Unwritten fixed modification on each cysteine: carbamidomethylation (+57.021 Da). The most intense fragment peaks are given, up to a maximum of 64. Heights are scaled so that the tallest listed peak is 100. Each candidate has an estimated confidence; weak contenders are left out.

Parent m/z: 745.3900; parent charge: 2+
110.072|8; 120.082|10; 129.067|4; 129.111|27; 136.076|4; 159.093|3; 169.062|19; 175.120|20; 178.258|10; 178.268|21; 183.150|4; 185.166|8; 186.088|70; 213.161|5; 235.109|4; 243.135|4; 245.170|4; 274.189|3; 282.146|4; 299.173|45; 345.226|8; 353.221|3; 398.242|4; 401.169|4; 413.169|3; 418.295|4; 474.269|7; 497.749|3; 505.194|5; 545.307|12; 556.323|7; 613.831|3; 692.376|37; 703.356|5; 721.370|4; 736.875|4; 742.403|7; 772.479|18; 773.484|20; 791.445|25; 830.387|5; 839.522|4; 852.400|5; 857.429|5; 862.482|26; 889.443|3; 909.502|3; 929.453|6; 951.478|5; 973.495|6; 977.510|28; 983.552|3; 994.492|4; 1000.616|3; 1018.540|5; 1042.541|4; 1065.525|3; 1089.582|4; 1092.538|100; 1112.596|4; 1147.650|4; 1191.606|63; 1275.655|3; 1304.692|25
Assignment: GQLVDDAVFAEAVR (confident, 99%)
Modified residues: none
Matched intensity: 67%
Cleavages seen: 12 of 13
Protein match: tetrahydrofolate synthase (folC, Q2KE79)
Organism: Rhizobium etli
Order not fixed by the main ion series: G1-Q2
Matched peaks:
imm(F)	120.082
b2-NH3	169.062
y1	175.120
int LV-CO	185.166
b2	186.088
int LV	213.161
y2	274.189
b3-NH3	282.146
b3	299.173
y3	345.226
b4	398.242
int VDDA	401.169
y4	474.269
y5	545.307
y6	692.376
parent-NH3++	736.875
y7	791.445
y8	862.482
y9	977.510
y10	1092.538
y11	1191.606
y12	1304.692
Likely interfering peptide: RIGDDAMAVLQAHDWPGNIR [z=3] - y5 556.323, y6 742.403, b8 830.387, y7 857.429, b9 929.453, y8 994.492, b10 1042.541, y9 1065.525

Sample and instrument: The sample was prepared from Rhizobium etli CFN 42. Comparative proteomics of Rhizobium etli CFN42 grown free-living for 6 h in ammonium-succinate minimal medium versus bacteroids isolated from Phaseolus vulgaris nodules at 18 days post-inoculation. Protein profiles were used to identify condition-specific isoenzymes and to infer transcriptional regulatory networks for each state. Sample details: strain: CFN42; material: bacteroids from root nodules; setting: symbiosis with Phaseolus vulgaris; time: 18 days post-inoculation. Proteins were proteolysed with trypsin. Instrument: LTQ (fragmentation by HCD).